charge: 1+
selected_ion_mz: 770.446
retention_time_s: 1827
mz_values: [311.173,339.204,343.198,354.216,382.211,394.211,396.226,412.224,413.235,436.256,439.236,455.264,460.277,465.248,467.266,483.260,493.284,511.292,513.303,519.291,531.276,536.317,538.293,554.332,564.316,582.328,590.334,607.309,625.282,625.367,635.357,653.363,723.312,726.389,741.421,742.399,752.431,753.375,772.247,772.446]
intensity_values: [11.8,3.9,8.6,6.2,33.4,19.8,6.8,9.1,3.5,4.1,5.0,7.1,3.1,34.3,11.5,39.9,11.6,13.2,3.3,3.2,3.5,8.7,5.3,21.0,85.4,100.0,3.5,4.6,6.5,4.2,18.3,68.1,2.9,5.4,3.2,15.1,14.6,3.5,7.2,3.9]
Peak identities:
- 582.328: b7
- 564.316: b7-H2O
- 653.363: b8
- 483.260: b6
- 465.248: b6-H2O
- 382.211: b5
- 554.332: a7
- 635.357: b8-H2O
- 752.431: prec-H2O
- 511.292: PAAATV internal
- 311.173: b4
- 412.224: PAAAT internal
- 343.198: AATV internal
- 455.264: a6
- 354.216: a5
- 625.367: a8
- 513.303: y6-H2O
- 460.277: y5
Candidate sequences:
#1 APAAATVAV | 80%
#2 PAAATVAVA | 15%

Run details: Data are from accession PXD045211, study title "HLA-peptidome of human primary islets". Sampled organism(s): Homo sapiens. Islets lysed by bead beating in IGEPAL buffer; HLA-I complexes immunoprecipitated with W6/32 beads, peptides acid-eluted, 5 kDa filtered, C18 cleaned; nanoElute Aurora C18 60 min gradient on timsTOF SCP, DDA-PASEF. Sample details: material: pancreatic islets; clinical group: non-diabetic donor; treatment: none (untreated); extract: HLA class I-bound peptides (W6/32 immunoprecipitation). These are peptides measured without any protease digest. What were the spectra measured on? timsTOF SCP.